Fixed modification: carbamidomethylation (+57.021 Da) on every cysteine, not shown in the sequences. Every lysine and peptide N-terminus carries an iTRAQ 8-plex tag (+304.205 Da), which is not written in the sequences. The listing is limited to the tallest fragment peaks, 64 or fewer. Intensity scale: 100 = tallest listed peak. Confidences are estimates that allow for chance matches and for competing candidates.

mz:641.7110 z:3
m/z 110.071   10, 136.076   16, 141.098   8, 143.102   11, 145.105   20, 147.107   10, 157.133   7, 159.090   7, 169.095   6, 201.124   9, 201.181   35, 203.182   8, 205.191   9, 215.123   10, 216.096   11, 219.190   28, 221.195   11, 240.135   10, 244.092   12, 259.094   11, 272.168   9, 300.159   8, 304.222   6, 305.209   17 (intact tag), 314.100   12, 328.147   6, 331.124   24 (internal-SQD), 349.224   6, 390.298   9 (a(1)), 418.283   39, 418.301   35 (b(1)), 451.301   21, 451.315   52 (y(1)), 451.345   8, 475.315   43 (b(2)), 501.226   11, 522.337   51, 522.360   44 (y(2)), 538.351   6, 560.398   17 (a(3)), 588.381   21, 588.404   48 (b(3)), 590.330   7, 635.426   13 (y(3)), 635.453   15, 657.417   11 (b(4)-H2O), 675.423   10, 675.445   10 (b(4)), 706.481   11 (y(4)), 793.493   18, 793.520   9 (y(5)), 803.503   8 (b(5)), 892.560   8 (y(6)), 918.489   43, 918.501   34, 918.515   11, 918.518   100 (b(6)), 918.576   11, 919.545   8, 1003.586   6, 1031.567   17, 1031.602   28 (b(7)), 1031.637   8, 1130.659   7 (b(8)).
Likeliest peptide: LGISQDIVSALAK
Chance of being right: 0.99
Molecular formula: C72[13C]14H151N21[15N]2O25 | Calculated mass: 1922.1662 Da | Error: -28.6 ppm | Observed mass: 1922.111 Da | Stretches of unproven order: none

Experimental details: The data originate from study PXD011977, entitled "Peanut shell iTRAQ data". Sample from Arachis hypogaea. Recorded for this sample: run type: fraction series; material: shell; extract: high-pH reversed-phase peptide fraction; itraq channels: mixed treatment conditions. Digest: trypsin. The instrument used was TripleTOF 5600.